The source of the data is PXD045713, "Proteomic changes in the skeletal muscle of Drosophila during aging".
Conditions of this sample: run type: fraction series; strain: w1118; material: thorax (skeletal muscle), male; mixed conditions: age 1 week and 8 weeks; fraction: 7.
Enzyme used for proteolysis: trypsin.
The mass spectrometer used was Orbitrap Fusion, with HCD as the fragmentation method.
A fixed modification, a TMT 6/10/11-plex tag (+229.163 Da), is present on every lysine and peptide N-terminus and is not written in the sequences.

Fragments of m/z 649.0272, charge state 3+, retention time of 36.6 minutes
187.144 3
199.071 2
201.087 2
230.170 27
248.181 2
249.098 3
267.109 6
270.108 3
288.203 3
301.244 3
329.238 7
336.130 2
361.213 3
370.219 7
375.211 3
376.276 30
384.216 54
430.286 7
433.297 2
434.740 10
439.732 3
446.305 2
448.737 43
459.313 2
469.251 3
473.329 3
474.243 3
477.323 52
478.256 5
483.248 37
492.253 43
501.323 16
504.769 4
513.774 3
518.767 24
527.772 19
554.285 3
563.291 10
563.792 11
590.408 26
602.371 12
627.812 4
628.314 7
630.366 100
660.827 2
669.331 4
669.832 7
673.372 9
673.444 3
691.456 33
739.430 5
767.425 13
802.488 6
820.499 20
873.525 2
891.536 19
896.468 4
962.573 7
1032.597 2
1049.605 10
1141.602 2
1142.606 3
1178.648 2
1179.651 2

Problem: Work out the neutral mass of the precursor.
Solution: 1944.060 Da [(m/z − 1.00728) × 3].

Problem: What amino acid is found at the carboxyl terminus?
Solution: K = lysine.

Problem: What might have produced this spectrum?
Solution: VTAEHESAAETLTK (firm, 99%)

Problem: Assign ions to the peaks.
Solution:
ion	m/z
b4	630.366
b5^2	384.216
y2	477.323
b6^2	448.737
b7^2	492.253
b7-H2O^2	483.248
y4	691.456
y1	376.276
cleaved tag	230.170
y3	590.408
b8-H2O^2	518.767
y5	820.499
b8^2	527.772
y6	891.536
b3	501.323
b5	767.425
a4	602.371
b9^2 isotope	563.792
b9^2	563.291
y8	1049.605
b2	430.286
y7	962.573
b1	329.238
y5-H2O	802.488
EH internal	267.109
a5	739.430
b11-H2O^2	669.331
b10^2	627.812
b6	896.468
a1	301.244
a3	473.329
b5-H2O^2	375.211
EH-H2O internal	249.098
b6-H2O^2	439.732
y4-H2O	673.444
b9-H2O^2	554.285
y9 isotope	1179.651
AE internal	201.087
y2-H2O	459.313
y6-H2O	873.525
y9	1178.648

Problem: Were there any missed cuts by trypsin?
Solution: The peptide contains none.

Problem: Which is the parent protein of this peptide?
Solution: Protein nervous wreck (nwk, X2JAU8), residues 319 to 332 (not unique: other genes encoding it, 1).

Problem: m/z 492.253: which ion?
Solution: mz=492.253; ion=b7^2; description=the first 7 residues (VTAEHES), charge 2+